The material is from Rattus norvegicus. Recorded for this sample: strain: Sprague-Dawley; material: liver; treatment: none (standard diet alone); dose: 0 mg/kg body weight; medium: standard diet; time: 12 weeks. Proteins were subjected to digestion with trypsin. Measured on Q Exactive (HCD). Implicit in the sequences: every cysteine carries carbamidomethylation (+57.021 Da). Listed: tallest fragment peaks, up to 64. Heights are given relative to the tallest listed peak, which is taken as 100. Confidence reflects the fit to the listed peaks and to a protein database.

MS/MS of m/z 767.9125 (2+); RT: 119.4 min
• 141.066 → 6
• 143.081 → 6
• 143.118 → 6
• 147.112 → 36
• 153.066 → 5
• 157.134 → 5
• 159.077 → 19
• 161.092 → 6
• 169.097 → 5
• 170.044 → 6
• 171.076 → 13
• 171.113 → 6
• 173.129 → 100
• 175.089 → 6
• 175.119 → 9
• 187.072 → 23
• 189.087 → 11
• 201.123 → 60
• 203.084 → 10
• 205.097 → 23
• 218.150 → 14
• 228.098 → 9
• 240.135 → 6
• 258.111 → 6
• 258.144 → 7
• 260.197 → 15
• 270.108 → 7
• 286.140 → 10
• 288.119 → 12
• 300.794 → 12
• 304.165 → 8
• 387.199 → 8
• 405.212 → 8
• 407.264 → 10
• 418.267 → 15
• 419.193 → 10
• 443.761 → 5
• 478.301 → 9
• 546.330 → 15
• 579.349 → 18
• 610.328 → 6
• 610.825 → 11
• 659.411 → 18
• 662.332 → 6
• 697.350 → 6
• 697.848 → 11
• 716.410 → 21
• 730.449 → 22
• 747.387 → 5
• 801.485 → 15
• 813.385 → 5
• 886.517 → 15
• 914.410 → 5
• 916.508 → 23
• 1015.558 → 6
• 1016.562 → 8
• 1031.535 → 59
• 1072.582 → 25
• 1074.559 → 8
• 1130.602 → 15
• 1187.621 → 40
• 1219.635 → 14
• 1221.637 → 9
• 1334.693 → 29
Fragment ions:
mz,ion
147.112,y1+
218.150,y2+
418.267,y4+
546.330,y5+
659.411,y6+
730.449,y7+
801.485,y8+
916.508,y9+
1031.535,y10+
1130.602,y11+
1187.621,y12+
1334.693,y13+
201.123,b2+
405.212,b4+
387.199,b4-H2O+
173.129,a2+
143.081,internal-AA
159.077,internal-DA-CO
187.072,internal-DA
205.097,internal-FG
304.165,internal-VFG
419.193,internal-FGVD
Ranked matches:
1) TVFGVDDAALQSLAK, 0.99
Modifications: none | Elemental formula: C68H111N17O23 | Calculated mass: 1533.8039 Da | Error: +4.3 ppm | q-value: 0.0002 | Precursor neutral mass: 1533.810 Da